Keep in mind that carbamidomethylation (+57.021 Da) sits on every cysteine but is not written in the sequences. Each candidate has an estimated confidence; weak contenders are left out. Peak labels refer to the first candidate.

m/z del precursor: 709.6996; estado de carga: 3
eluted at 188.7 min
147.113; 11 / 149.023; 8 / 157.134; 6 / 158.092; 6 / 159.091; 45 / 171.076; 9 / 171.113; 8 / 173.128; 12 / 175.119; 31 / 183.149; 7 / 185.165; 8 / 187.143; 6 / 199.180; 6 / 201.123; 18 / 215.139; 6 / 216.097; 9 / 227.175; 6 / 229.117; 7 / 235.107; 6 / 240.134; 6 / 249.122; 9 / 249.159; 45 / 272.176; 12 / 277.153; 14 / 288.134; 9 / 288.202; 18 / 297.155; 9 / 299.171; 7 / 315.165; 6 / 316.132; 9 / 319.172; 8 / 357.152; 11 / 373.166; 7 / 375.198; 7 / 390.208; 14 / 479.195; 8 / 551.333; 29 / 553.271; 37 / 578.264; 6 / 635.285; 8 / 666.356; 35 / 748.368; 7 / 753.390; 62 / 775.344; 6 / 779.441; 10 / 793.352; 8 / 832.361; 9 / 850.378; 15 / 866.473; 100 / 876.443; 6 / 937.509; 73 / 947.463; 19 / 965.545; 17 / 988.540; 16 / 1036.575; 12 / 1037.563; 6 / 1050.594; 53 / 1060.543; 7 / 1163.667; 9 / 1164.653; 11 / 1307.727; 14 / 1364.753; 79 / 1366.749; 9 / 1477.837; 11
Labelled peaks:
y1-NH3: 158.092
y1: 175.119
b2: 216.097
int(GIQ): 299.171
int(PAM[+15.9949]): 316.132
y3: 319.172
y4: 390.208
int(PAM[+15.9949]Y): 479.195
y5: 553.271
int(PAM[+15.9949]YV): 578.264
int(PAM[+15.9949]YVG): 635.285
y6: 666.356
y7: 753.390
b7-H2O: 775.344
b7: 793.352
b8-H2O: 832.361
b8: 850.378
y8: 866.473
y9: 965.545
y10: 1036.575
Best candidate: NTPAM[+15.9949]YVGIQAVLSLYASGR (moderate) / NTP[+15.9949]AMYVGIQAVLSLYASGR (very low)
Positional isomers that this scan does not fully resolve.
From protein: Actin-2 (P53471)
Location: 129-148
Observed mass: 2126.077 Da

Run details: Sample origin: Schistosoma mansoni. Conditions of this sample: material: male posterior third (back end); time: adult, 45 days after mouse infection; sex: male. The peptides come from proteins digested with trypsin.